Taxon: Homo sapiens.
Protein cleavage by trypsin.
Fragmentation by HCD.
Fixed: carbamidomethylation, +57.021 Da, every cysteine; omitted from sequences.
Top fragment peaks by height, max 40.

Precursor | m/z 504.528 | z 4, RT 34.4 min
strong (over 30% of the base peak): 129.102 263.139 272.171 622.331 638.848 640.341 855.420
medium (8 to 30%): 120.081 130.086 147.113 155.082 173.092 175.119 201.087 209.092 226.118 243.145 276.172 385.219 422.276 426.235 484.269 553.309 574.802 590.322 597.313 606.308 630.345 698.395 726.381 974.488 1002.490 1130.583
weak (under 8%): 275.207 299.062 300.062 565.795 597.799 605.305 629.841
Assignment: KQAGPASVPLRTEEEFKK
Chance of being right: 0.90
Chemical formula: C89H147N25O28
Calculated monoisotopic mass: 2014.0847 Da
Neutral mass: 2014.083 Da
Residues whose order the peaks leave open: K1-G4, P5-A6, L10-E15
Fragment annotation: {"b2-H2O++": 120.081, "y1-H2O+": 129.102, "y1-NH3+": 130.086, "y1+": 147.113, "int. GP": 155.082, "int. AGP": 226.118, "y2+": 275.207, "int. FK": 276.172, "b4+": 385.219, "y3+": 422.276, "y10+++": 426.235, "b6+": 553.309, "y9++": 590.322, "b7-H2O+": 622.331, "y10-H2O++": 629.841, "y10-H2O++ isotope": 630.345, "y10++": 638.848, "b7+": 640.341, "int. PLRTEE": 726.381}